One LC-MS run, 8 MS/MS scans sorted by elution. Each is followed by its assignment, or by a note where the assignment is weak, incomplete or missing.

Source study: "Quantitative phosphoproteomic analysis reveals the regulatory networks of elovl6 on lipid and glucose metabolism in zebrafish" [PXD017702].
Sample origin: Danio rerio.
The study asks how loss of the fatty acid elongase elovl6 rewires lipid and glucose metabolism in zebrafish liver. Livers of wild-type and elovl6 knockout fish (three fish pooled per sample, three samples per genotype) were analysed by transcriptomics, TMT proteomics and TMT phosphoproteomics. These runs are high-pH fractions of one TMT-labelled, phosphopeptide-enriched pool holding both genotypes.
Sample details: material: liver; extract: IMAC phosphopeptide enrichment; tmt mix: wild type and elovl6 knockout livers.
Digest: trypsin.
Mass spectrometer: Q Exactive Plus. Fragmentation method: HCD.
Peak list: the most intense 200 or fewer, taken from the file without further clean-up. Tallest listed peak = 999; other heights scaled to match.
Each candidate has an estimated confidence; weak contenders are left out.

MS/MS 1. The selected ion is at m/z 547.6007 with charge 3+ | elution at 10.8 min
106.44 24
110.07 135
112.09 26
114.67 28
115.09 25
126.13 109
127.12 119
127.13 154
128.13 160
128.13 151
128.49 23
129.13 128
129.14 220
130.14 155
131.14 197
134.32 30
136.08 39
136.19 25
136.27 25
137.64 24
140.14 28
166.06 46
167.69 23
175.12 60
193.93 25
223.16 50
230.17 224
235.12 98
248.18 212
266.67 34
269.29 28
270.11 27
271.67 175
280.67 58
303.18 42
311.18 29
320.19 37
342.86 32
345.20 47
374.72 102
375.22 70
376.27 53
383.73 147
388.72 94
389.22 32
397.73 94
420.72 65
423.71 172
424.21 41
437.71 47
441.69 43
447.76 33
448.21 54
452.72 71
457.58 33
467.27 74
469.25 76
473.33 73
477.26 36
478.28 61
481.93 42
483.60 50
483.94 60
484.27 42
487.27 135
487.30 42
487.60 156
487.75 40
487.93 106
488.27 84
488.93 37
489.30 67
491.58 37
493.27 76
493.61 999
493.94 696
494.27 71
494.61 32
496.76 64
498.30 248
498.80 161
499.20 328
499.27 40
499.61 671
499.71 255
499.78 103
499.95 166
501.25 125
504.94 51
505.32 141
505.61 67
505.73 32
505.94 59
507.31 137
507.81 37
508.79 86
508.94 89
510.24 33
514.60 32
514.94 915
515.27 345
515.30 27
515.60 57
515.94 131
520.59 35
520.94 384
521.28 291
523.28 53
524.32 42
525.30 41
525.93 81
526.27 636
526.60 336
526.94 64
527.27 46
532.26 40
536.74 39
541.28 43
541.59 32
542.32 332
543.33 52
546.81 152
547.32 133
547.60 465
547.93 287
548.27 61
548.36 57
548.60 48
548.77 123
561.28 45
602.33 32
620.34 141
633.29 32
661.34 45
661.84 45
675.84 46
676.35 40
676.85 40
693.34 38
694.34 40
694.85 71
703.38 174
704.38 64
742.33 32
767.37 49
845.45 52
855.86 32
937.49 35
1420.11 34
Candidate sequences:
#1 [TMT6plex]-RSS[Phospho]PHM[Oxidation]DEK[TMT6plex] 80%
#2 [TMT6plex]-RS[Phospho]SPHM[Oxidation]DEK[TMT6plex] 20%
The site of the modification is ambiguous.
Organism: Danio rerio
Marked peaks (top candidate):
110.07 imm. H
112.09 imm. R-NH3
126.13 reporter
127.12 reporter
127.13 reporter
128.13 reporter
128.13 reporter
129.13 reporter
129.14 reporter
130.14 reporter
131.14 reporter
230.17 intact tag
271.67 b3-H3PO4^2+
320.19 b4-H3PO4^2+
376.27 y1
388.72 b5-H3PO4^2+
420.72 y5-CH4SO^2+
437.71 b5^2+
452.72 y5^2+
469.25 y6-CH4SO^2+
487.30 y2-H2O
501.25 y6^2+
505.32 y2
514.94 p-H3PO4^3+
515.27 p-H3PO4^3+ iso1
515.60 p-H3PO4^3+ iso2
526.27 p-CH4SO^3+
526.60 p-CH4SO^3+ iso1
526.94 p-CH4SO^3+ iso2
527.27 p-CH4SO^3+ iso3
541.59 p-H2O^3+
542.32 b3-H3PO4
543.33 b3-H3PO4 iso1
547.60 p^3+
547.93 p^3+ iso1
548.27 p^3+ iso2
548.60 p^3+ iso3
602.33 y3-H2O
620.34 y3
703.38 y4-CH4SO
704.38 y4-CH4SO iso1
767.37 y4
937.49 y6-CH4SO

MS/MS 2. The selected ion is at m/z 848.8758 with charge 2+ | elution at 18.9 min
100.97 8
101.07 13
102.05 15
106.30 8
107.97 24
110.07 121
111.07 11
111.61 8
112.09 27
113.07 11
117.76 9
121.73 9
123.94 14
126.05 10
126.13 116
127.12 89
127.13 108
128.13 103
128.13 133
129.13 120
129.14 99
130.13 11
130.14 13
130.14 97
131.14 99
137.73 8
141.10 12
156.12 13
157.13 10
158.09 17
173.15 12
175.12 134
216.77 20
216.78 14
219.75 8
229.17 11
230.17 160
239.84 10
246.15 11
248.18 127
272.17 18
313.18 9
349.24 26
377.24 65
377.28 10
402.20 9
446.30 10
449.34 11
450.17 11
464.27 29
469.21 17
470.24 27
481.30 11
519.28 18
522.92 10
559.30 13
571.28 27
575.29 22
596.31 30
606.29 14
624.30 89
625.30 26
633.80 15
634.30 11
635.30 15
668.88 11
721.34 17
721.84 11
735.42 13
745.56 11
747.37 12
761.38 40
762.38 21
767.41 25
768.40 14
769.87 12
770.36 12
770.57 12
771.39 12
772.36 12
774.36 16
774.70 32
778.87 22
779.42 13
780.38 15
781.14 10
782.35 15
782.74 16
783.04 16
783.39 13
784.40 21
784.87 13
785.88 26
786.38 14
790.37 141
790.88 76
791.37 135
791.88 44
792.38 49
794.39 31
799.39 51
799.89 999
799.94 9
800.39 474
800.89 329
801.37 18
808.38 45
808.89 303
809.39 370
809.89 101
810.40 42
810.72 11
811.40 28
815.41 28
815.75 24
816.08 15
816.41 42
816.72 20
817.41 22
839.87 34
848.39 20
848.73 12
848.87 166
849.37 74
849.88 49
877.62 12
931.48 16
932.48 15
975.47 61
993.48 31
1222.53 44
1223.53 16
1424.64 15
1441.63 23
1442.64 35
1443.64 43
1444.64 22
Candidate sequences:
#1 [TMT6plex]-FSC[Carbamidomethyl]PS[Phospho]PHNQSAR 99%
Molecular formula: C65[13C]4H107N21[15N]O24PS
Precursor error: -1.2 ppm
Backbone bonds with an ion: 8 of 11
Organism: Danio rerio
Marked peaks:
101.07 imm. Q
110.07 imm. H
111.07 imm. H iso1
112.09 imm. R-NH3
126.13 reporter
127.12 reporter
127.13 reporter
128.13 reporter
128.13 reporter
129.13 reporter
129.14 reporter
130.13 reporter
130.14 reporter
130.14 reporter
131.14 reporter
158.09 y1-NH3
175.12 y1
230.17 intact tag
246.15 y2
349.24 a1
377.24 b1
464.27 b2
575.29 y5
596.31 a3
606.29 b3-H2O
624.30 b3
625.30 b3 iso1
633.80 b9-H3PO4^2+
634.30 b9-H3PO4^2+ iso1
721.34 b4
790.37 b5-H3PO4
791.37 b5-H3PO4 iso1
792.38 b5-H3PO4 iso2
799.89 p-H3PO4^2+
800.39 p-H3PO4^2+ iso1
800.89 p-H3PO4^2+ iso2
809.39 y7
810.40 y7 iso1
811.40 y7 iso2
839.87 p-H2O^2+
848.87 p^2+
849.37 p^2+ iso1
849.88 p^2+ iso2
975.47 y9-H3PO4
1222.53 y11-H3PO4
1223.53 y11-H3PO4 iso1
1424.64 b11-H3PO4

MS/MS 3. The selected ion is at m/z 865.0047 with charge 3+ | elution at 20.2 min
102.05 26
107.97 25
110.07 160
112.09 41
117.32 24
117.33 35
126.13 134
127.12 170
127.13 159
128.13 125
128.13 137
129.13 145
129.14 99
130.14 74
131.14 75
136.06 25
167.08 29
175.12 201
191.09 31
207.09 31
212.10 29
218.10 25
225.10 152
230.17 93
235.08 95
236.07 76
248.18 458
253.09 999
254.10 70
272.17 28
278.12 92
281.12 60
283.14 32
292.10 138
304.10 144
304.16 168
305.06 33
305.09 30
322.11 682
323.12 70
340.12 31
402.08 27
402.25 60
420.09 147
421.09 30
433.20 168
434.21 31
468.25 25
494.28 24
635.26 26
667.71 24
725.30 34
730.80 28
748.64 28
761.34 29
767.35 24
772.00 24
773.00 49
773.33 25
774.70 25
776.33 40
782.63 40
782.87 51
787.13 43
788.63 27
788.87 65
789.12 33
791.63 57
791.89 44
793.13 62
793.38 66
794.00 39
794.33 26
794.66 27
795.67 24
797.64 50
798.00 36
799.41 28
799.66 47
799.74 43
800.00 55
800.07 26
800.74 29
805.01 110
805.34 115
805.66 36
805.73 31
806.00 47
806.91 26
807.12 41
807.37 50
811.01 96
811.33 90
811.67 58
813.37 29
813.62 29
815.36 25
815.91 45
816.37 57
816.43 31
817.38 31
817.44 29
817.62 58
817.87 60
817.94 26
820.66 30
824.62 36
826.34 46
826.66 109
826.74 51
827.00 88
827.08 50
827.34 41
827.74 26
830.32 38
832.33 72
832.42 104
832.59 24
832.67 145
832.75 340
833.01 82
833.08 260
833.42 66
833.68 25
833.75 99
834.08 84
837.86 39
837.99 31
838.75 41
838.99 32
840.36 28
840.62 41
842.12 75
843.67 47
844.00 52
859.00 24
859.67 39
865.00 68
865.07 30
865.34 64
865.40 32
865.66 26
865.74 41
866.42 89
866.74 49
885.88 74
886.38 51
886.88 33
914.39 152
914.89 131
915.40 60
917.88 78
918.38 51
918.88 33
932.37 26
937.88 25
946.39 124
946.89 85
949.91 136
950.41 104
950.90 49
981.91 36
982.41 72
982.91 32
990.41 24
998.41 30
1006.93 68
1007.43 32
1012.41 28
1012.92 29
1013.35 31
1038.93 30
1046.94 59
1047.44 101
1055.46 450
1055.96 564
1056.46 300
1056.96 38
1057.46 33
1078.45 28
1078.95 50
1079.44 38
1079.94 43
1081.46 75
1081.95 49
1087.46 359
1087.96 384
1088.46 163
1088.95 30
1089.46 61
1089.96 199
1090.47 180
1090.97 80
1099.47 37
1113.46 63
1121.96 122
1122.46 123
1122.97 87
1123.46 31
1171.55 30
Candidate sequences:
#1 [TMT6plex]-DHSPNAGPY[Phospho]NSMAM[Oxidation]C[Carbamidomethyl]SDEER 70%
#2 [TMT6plex]-DHS[Phospho]PNAGPYNSMAM[Oxidation]C[Carbamidomethyl]SDEER 15%
The site of the modification is ambiguous.
Marked peaks (top candidate):
102.05 imm. E
110.07 imm. H
112.09 imm. R-NH3
126.13 reporter
127.12 reporter
127.13 reporter
128.13 reporter
128.13 reporter
129.13 reporter
129.14 reporter
130.14 reporter
131.14 reporter
175.12 y1
230.17 intact tag
304.16 y2
433.20 y3
434.21 y3 iso1
635.26 y5
725.30 b11^2+
826.34 b13^2+
832.33 p-H3PO4^3+
832.67 p-H3PO4^3+ iso1
833.01 p-H3PO4^3+ iso2
843.67 p-CH4SO^3+
844.00 p-CH4SO^3+ iso1
859.00 p-H2O^3+
865.00 p^3+
865.34 p^3+ iso1
865.66 p^3+ iso2
1013.35 y8

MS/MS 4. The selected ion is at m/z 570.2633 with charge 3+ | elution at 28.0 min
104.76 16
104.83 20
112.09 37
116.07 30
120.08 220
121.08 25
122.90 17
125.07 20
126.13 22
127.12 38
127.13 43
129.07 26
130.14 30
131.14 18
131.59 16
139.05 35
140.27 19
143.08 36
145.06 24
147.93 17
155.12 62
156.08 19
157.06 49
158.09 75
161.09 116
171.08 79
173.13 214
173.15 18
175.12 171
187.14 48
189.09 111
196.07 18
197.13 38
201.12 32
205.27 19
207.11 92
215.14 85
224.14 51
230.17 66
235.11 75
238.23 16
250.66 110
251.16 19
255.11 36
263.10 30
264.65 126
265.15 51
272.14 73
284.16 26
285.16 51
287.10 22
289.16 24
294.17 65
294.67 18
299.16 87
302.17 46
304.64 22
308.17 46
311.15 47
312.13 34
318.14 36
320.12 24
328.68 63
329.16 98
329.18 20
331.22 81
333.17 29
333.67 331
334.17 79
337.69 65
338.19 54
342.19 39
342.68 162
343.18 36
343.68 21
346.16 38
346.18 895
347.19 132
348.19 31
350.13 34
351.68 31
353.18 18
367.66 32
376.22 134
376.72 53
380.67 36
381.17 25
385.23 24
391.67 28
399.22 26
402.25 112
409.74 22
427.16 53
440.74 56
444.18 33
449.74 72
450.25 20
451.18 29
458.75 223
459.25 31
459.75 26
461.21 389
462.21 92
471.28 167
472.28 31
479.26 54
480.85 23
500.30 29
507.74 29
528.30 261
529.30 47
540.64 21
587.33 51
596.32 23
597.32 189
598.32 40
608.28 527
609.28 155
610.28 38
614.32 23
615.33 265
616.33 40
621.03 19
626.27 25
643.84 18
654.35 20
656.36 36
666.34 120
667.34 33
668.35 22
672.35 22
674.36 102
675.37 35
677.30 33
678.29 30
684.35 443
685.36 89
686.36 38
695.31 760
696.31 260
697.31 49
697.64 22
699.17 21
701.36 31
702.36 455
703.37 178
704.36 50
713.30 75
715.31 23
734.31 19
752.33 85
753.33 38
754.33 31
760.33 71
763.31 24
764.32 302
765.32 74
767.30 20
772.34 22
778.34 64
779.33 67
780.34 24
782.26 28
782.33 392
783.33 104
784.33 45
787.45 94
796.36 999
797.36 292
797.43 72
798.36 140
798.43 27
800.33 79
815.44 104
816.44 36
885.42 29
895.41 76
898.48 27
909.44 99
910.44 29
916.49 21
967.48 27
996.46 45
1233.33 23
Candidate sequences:
#1 [TMT6plex]-TAS[Phospho]GSSITSFDGNR 99%
Molecular formula: C64[13C]4H111N19[15N]O29P
Precursor error: +0.7 ppm
Backbone bonds with an ion: 12 of 13
Organism: Danio rerio
Marked peaks:
112.09 imm. R-NH3
120.08 imm. F
121.08 imm. F iso1
126.13 reporter
127.12 reporter
127.13 reporter
130.14 reporter
131.14 reporter
145.06 int(GS)
158.09 y1-NH3
161.09 int(TS-CO)
171.08 int(TS-H2O)
173.13 int(SI-CO)
175.12 y1
187.14 int(IT-CO)
189.09 int(TS)
197.13 int(IT-H2O)
201.12 int(SI)
207.11 int(SF-CO)
215.14 int(IT)
230.17 intact tag
235.11 int(SF)
263.10 int(FD)
272.14 y2-NH3
284.16 int(SIT-H2O)
287.10 int(DGN)
289.16 y2
302.17 int(SIT)
304.64 y5^2+
320.12 int(FDG)
329.16 y3-NH3
331.22 b1
346.18 y3
347.19 y3 iso1
348.19 y3 iso2
350.13 int(SFD)
402.25 b2
444.18 y4-NH3
451.18 int(TSFD)
461.21 y4
462.21 y4 iso1
471.28 b3-H3PO4
472.28 b3-H3PO4 iso1
528.30 b4-H3PO4
529.30 b4-H3PO4 iso1
608.28 y5
609.28 y5 iso1
610.28 y5 iso2
615.33 b5-H3PO4
616.33 b5-H3PO4 iso1
626.27 b4
677.30 y6-H2O
678.29 y6-NH3
695.31 y6
696.31 y6 iso1
697.31 y6 iso2
702.36 b6-H3PO4
703.37 b6-H3PO4 iso1
704.36 b6-H3PO4 iso2
713.30 b5
772.34 a6
778.34 y7-H2O
779.33 y7-NH3
780.34 y7-NH3 iso1
782.33 b6-H2O
783.33 b6-H2O iso1
784.33 b6-H2O iso2
796.36 y7
797.36 y7 iso1
798.36 y7 iso2
800.33 b6
815.44 b7-H3PO4
816.44 b7-H3PO4 iso1
895.41 b7-H2O
909.44 y8
910.44 y8 iso1
916.49 b8-H3PO4

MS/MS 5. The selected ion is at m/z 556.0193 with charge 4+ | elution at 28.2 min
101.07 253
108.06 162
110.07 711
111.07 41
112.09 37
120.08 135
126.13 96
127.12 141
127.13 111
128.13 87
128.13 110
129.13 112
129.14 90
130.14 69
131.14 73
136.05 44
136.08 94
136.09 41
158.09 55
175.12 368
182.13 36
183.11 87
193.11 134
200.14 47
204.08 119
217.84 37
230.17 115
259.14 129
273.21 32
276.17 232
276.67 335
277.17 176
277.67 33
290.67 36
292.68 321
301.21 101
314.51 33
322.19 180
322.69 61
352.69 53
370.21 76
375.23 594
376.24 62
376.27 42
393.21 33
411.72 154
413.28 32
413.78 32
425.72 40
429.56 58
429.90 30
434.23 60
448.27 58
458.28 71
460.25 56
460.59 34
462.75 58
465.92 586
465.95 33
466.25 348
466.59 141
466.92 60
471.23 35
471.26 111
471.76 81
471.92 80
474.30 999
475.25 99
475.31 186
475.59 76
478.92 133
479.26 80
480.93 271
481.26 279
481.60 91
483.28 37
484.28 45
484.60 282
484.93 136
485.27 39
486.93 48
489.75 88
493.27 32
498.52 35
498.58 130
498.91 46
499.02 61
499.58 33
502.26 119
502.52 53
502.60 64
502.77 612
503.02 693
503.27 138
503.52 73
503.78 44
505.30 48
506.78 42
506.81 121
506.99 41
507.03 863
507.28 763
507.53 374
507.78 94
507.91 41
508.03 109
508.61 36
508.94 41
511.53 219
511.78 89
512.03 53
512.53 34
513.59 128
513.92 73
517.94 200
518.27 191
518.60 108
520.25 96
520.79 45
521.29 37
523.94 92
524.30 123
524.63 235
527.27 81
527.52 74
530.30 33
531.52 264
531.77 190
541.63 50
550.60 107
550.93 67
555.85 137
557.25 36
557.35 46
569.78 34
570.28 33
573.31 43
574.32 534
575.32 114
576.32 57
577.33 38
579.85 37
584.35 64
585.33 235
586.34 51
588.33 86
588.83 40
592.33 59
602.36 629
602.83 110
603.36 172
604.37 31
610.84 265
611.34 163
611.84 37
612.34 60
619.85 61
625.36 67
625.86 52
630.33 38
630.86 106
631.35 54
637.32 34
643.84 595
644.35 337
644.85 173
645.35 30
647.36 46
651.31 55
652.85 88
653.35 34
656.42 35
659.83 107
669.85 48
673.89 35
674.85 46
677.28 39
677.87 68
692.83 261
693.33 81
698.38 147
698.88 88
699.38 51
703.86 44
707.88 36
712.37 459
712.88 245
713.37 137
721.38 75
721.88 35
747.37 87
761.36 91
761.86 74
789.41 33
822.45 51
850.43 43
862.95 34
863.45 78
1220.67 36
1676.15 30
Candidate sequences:
#1 [TMT6plex]-AFGS[Phospho]PNRVYT[Phospho]HQVVTR 95%
#2 [TMT6plex]-AFGS[Phospho]PNRVY[Phospho]THQVVTR 5%
The site of the modification is ambiguous.
Molecular formula: C89[13C]4H148N27[15N]O31P2
Precursor error: +1.6 ppm
Backbone bonds with an ion: 12 of 15
Organism: Danio rerio
Marked peaks (top candidate):
101.07 imm. Q
110.07 imm. H
111.07 imm. H iso1
112.09 imm. R-NH3
120.08 imm. F
126.13 reporter
127.12 reporter
127.13 reporter
128.13 reporter
128.13 reporter
129.13 reporter
129.14 reporter
130.14 reporter
131.14 reporter
136.08 imm. Y
158.09 y1-NH3
175.12 y1
230.17 intact tag
259.14 y2-NH3
273.21 a1
276.17 y2
292.68 y5-H2O^2+
301.21 b1
370.21 y6^2+
375.23 y3
376.24 y3 iso1
448.27 b2
471.26 b7-H3PO4^2+
471.76 b7-H3PO4^2+ iso1
474.30 y4
475.31 y4 iso1
493.27 y8-H3PO4^2+
505.30 b3
520.25 b7^2+
520.79 b8-H3PO4^2+
521.29 b8-H3PO4^2+ iso1
531.52 p-H3PO4^4+
531.77 p-H3PO4^4+ iso1
569.78 b8^2+
570.28 b8^2+ iso1
574.32 b4-H3PO4
575.32 b4-H3PO4 iso1
576.32 b4-H3PO4 iso2
584.35 y5-H2O
585.33 y5-NH3
586.34 y5-NH3 iso1
602.36 y5
603.36 y5 iso1
604.37 y5 iso2
630.33 int(PNRVY)
651.31 b9^2+
677.87 y11-H3PO4^2+
692.83 b10-H3PO4^2+
693.33 b10-H3PO4^2+ iso1
761.36 b11-H3PO4^2+
761.86 b11-H3PO4^2+ iso1
822.45 y7-H3PO4

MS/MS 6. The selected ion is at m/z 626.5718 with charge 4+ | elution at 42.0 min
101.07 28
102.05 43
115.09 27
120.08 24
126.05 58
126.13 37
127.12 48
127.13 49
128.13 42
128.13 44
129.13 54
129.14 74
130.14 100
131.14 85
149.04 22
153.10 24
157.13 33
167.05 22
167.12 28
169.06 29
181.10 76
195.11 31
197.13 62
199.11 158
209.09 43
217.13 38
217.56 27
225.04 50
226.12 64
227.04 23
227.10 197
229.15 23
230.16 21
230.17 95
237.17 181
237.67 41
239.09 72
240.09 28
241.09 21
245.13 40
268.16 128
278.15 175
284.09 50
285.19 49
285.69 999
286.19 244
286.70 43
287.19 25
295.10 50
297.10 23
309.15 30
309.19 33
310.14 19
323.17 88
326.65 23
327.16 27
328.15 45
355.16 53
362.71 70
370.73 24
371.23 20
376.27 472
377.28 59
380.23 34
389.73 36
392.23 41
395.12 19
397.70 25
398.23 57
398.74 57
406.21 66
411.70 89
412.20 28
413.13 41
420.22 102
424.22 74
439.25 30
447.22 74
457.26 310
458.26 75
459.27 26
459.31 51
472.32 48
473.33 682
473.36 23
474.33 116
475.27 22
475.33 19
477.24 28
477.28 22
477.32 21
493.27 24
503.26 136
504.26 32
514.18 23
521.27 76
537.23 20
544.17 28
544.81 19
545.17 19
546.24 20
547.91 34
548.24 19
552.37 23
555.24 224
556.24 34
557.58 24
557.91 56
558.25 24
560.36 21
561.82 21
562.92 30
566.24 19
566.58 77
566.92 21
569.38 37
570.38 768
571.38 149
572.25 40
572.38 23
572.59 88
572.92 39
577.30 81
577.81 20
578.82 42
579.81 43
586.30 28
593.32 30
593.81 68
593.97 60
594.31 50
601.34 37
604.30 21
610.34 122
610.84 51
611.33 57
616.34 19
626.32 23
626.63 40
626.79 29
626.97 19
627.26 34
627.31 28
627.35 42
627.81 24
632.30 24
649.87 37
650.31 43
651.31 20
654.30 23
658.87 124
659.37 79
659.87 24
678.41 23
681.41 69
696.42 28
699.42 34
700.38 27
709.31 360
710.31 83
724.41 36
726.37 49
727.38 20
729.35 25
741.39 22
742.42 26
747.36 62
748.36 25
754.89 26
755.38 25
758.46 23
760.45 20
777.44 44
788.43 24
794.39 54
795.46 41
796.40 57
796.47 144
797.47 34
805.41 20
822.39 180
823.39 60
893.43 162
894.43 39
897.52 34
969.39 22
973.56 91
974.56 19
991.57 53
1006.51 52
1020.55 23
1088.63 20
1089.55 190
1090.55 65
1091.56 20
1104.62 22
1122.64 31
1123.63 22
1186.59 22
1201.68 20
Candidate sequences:
#1 [TMT6plex]-GST[Phospho]PGLALT[Phospho]PPPQTPEPPK[TMT6plex] 70%
#2 [TMT6plex]-GS[Phospho]TPGLALT[Phospho]PPPQTPEPPK[TMT6plex] 25%
The site of the modification is ambiguous.
Organism: Danio rerio
Marked peaks (top candidate):
101.07 imm. Q
102.05 imm. E
126.13 reporter
127.12 reporter
127.13 reporter
128.13 reporter
128.13 reporter
129.13 reporter
129.14 reporter
130.14 reporter
131.14 reporter
167.12 int(PP-CO)
181.10 int(TP-H2O)
195.11 int(PP)
199.11 int(TP)
209.09 int(PE-H2O)
226.12 int(PQ)
227.10 int(PE)
230.17 intact tag
237.17 y2^2+
237.67 y2^2+ iso1
268.16 int(PGL)
285.69 y3^2+
286.19 y3^2+ iso1
286.70 y3^2+ iso2
287.19 b1
295.10 int(LT[Phospho])
309.15 int(PQT-H2O)
310.14 int(TPE-H2O)
323.17 int(PPQ)
327.16 int(PQT)
328.15 int(TPE)
376.27 y1
377.28 y1 iso1
389.73 y5-H2O^2+
398.74 y5^2+
420.22 int(PPPQ)
424.22 int(PPQT)
457.26 b3-H3PO4
458.26 b3-H3PO4 iso1
459.27 b3-H3PO4 iso2
473.33 y2
474.33 y2 iso1
475.33 y2 iso2
521.27 int(PPPQT)
552.37 y3-H2O
555.24 b3
556.24 b3 iso1
561.82 y8^2+
570.38 y3
571.38 y3 iso1
572.38 y3 iso2
601.34 y9-H2O^2+
610.34 y9^2+
610.84 y9^2+ iso1
611.33 b5-H3PO4
649.87 y10-H2O^2+
650.31 int(PPQTPE)
651.31 int(PPQTPE) iso1
658.87 y10^2+
659.37 y10^2+ iso1
659.87 y10^2+ iso2
681.41 y4-H2O
699.42 y4
709.31 b5
710.31 b5 iso1
724.41 b6-H3PO4
794.39 a6
795.46 b7-H3PO4
796.47 y5
797.47 y5 iso1
822.39 b6
823.39 b6 iso1
893.43 b7
894.43 b7 iso1
897.52 y6
1006.51 b8
1089.55 b9-H3PO4
1090.55 b9-H3PO4 iso1
1091.56 b9-H3PO4 iso2
1104.62 y8-H2O
1122.64 y8
1186.59 b10-H3PO4
1201.68 y9-H2O

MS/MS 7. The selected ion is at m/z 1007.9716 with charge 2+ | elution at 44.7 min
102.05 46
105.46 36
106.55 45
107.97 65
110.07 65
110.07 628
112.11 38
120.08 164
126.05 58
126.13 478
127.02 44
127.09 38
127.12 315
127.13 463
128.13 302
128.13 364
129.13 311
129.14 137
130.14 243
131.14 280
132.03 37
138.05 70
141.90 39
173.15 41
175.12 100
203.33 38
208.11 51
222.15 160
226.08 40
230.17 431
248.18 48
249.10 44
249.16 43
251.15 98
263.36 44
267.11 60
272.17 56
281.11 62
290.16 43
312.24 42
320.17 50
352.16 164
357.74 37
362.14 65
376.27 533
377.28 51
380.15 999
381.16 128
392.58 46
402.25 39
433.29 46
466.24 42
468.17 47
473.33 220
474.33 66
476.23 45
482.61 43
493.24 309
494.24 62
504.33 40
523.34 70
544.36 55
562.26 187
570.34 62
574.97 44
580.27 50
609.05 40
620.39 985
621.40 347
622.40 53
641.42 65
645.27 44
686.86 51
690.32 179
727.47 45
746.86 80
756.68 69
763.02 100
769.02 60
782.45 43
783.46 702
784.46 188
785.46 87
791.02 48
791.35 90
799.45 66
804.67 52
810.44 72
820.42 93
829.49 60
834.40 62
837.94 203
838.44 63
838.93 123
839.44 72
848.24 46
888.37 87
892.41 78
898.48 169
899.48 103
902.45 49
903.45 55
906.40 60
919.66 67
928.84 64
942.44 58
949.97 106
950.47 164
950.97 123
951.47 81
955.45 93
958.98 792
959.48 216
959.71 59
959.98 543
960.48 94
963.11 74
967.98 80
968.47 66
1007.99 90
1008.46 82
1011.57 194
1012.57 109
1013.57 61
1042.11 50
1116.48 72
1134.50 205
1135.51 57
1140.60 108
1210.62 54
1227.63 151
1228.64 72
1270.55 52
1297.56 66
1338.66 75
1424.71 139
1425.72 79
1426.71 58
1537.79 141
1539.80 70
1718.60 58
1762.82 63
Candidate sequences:
#1 [Acetyl]-AEHLS[Phospho]QSELDYPFK[TMT6plex] 75%
#2 [Acetyl]-AEHLSQS[Phospho]ELDYPFK[TMT6plex] 20%
The site of the modification is ambiguous.
Organism: Danio rerio
Marked peaks (top candidate):
102.05 imm. E
110.07 imm. H
120.08 imm. F
126.13 reporter
127.12 reporter
127.13 reporter
128.13 reporter
128.13 reporter
129.13 reporter
129.14 reporter
130.14 reporter
131.14 reporter
230.17 intact tag
249.10 int(EH-H2O)
251.15 int(HL)
267.11 int(EH)
352.16 a3
362.14 b3-H2O
376.27 y1
377.28 y1 iso1
380.15 b3
381.16 b3 iso1
493.24 b4
494.24 b4 iso1
523.34 y2
562.26 b5-H3PO4
620.39 y3
621.40 y3 iso1
622.40 y3 iso2
690.32 b6-H3PO4
783.46 y4
784.46 y4 iso1
785.46 y4 iso2
837.94 y12-H3PO4^2+
838.44 y12-H3PO4^2+ iso1
838.93 y12-H3PO4^2+ iso2
839.44 y12-H3PO4^2+ iso3
898.48 y5
899.48 y5 iso1
902.45 y13-H3PO4^2+
906.40 b8-H3PO4
942.44 y13-H2O^2+
958.98 p-H3PO4^2+
959.48 p-H3PO4^2+ iso1
1011.57 y6
1012.57 y6 iso1
1013.57 y6 iso2
1134.50 b10-H3PO4
1135.51 b10-H3PO4 iso1
1140.60 y7
1210.62 y8-NH3
1227.63 y8
1228.64 y8 iso1
1297.56 b11-H3PO4
1338.66 y9-NH3
1424.71 y10-H3PO4
1425.72 y10-H3PO4 iso1
1537.79 y11-H3PO4

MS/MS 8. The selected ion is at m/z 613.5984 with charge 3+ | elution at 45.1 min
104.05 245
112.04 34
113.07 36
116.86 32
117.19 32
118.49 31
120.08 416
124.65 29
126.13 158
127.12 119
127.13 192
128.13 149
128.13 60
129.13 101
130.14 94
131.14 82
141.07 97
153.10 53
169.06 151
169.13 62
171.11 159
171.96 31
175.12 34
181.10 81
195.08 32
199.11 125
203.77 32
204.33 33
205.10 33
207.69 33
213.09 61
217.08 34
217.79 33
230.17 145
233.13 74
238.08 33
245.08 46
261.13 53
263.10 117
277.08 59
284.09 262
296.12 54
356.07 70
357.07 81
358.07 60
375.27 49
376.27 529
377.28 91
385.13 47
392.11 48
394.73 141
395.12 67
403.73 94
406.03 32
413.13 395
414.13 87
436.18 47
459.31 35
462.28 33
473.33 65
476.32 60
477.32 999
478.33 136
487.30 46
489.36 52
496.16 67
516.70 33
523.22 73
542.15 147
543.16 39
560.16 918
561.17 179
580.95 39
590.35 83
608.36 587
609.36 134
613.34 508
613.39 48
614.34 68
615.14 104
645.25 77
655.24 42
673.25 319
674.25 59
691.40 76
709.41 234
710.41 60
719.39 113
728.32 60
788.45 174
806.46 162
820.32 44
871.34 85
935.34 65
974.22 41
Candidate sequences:
#1 [Acetyl]-S[Phospho]GDEM[Oxidation]IFDPTMTK[TMT6plex] 99%
Molecular formula: C72[13C]4H121N15[15N]O30PS2
Precursor error: +0.8 ppm
Backbone bonds with an ion: 5 of 12
Organism: Danio rerio
Marked peaks:
104.05 imm. M
120.08 imm. F
126.13 reporter
127.12 reporter
127.13 reporter
128.13 reporter
128.13 reporter
129.13 reporter
130.14 reporter
131.14 reporter
169.06 b2-H3PO4
171.11 int(PT-CO)
181.10 int(PT-H2O)
199.11 int(PT)
213.09 int(DP)
217.08 int(DE-CO)
230.17 intact tag
233.13 int(M[Oxidation]I-CO)
245.08 int(DE)
261.13 int(M[Oxidation]I)
263.10 int(FD)
277.08 int(EM[Oxidation])
284.09 b3-H3PO4
376.27 y1
377.28 y1 iso1
392.11 int(DEM[Oxidation])
394.73 y5-H2O^2+
403.73 y5^2+
413.13 b4-H3PO4
414.13 b4-H3PO4 iso1
459.31 y2-H2O
477.32 y2
478.33 y2 iso1
523.22 int(M[Oxidation]IFD)
560.16 b5-H3PO4
561.17 b5-H3PO4 iso1
590.35 y3-H2O
608.36 y3
609.36 y3 iso1
673.25 b6-H3PO4
674.25 b6-H3PO4 iso1
691.40 y4-H2O
709.41 y4
710.41 y4 iso1
788.45 y5-H2O
806.46 y5
820.32 b7-H3PO4
935.34 b8-H3PO4